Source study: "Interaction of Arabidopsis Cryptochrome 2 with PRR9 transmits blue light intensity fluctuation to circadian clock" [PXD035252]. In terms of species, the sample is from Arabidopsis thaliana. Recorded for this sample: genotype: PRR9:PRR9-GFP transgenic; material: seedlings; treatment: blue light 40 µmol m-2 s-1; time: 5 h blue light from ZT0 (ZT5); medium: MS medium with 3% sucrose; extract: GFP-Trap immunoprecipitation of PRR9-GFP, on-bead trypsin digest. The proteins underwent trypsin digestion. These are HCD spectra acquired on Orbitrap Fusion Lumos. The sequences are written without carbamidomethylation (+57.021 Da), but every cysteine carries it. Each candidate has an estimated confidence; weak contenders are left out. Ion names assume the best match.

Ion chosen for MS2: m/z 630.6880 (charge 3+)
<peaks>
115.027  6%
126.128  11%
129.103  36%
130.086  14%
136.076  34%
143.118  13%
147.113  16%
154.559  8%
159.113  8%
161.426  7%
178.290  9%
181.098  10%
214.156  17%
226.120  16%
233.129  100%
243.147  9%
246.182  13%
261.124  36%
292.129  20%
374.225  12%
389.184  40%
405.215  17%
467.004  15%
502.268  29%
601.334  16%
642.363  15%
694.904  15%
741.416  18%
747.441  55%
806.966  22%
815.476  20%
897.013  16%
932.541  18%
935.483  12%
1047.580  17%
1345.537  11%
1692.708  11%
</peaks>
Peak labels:
  129.103 y1-H2O+
  130.086 y1-NH3+
  136.076 Imm-Y
  147.113 y1+
  233.129 a2+
  243.147 internal-NK
  246.182 y2+
  261.124 b2+
  292.129 internal-YQ
  374.225 y6++
  389.184 b3+
  405.215 internal-YQI
  502.268 b4+
  601.334 b5+
  694.904 y12++
  747.441 y6+
  806.966 y14-NH3++
  815.476 y14++
  897.013 y15++
  1047.580 y9+
Best match: PYQIVNKDGKPYIQVK (confidence 99%)
PTMs: none
Chemical formula: C88H140N22O24
Monoisotopic mass: 1889.0411 Da
Share of listed intensity explained: 72%
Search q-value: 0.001
Measured neutral mass: 1889.042 Da
Order taken from the database: N6-K7, D8-K10, P11-Q14